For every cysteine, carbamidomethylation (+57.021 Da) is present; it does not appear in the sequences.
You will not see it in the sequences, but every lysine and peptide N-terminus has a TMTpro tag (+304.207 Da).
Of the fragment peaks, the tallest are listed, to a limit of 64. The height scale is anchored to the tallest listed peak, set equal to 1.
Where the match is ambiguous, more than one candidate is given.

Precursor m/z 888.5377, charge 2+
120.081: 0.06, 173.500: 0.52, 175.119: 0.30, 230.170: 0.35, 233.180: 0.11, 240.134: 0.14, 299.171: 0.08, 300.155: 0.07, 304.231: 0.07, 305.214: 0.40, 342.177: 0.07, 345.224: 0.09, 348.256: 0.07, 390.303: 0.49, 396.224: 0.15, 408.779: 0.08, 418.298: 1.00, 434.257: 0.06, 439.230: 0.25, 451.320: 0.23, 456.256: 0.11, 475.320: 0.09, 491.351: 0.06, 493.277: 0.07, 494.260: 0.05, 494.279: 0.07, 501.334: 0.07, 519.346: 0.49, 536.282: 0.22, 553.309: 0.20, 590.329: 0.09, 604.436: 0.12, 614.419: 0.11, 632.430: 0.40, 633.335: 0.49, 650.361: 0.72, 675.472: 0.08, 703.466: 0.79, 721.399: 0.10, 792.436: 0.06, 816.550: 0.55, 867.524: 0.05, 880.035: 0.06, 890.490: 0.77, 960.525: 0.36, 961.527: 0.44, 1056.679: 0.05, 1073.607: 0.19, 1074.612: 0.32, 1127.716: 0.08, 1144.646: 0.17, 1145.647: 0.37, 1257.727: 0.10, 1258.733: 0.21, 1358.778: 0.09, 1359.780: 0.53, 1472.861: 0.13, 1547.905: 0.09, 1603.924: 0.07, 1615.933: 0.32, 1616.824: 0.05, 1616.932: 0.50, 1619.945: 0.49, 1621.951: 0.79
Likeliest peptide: LTLALAPAAPPPPSR (0.98)
Modifications: only the fixed ones | Calculated monoisotopic mass: 1775.0630 Da | Bond coverage: 11 of 14 | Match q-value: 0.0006 | From protein: Proline rich 36 (Prr36, D3ZUH5) | Residues: 825-839 | Species: Rattus norvegicus | Stretches of unproven order: A6-P7, P12-S14
Ions assigned:
120.081: 0.06 (none), 173.500: 0.52 (none), 175.119: 0.30 (y1), 230.170: 0.35 (none), 233.180: 0.11 (none), 240.134: 0.14 (APA internal), 299.171: 0.08 (none), 300.155: 0.07 (none), 304.231: 0.07 (none), 305.214: 0.40 (cleaved tag), 342.177: 0.07 (y3-NH3), 345.224: 0.09 (none), 348.256: 0.07 (none), 390.303: 0.49 (a1), 396.224: 0.15 (none), 408.779: 0.08 (none), 418.298: 1.00 (b1), 434.257: 0.06 (none), 439.230: 0.25 (y4-NH3), 451.320: 0.23 (none), 456.256: 0.11 (y4), 475.320: 0.09 (none), 491.351: 0.06 (a2), 493.277: 0.07 (none), 494.260: 0.05 (none), 494.279: 0.07 (none), 501.334: 0.07 (b2-H2O), 519.346: 0.49 (b2), 536.282: 0.22 (y5-NH3), 553.309: 0.20 (y5), 590.329: 0.09 (none), 604.436: 0.12 (a3), 614.419: 0.11 (b3-H2O), 632.430: 0.40 (b3), 633.335: 0.49 (y6-NH3), 650.361: 0.72 (y6), 675.472: 0.08 (a4), 703.466: 0.79 (b4), 721.399: 0.10 (y7), 792.436: 0.06 (y8), 816.550: 0.55 (b5), 867.524: 0.05 (none), 880.035: 0.06 (none), 890.490: 0.77 (none), 960.525: 0.36 (y10), 961.527: 0.44 (none), 1056.679: 0.05 (none), 1073.607: 0.19 (y11), 1074.612: 0.32 (none), 1127.716: 0.08 (none), 1144.646: 0.17 (y12), 1145.647: 0.37 (none), 1257.727: 0.10 (y13), 1258.733: 0.21 (none), 1358.778: 0.09 (y14), 1359.780: 0.53 (none), 1472.861: 0.13 (none), 1547.905: 0.09 (none), 1603.924: 0.07 (none), 1615.933: 0.32 (none), 1616.824: 0.05 (none), 1616.932: 0.50 (none), 1619.945: 0.49 (none), 1621.951: 0.79 (none)

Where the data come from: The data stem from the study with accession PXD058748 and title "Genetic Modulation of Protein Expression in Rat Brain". Species sampled: Rattus norvegicus. Recorded for this sample: material: whole brain. enzyme=trypsin. Acquired on Orbitrap Fusion with HCD.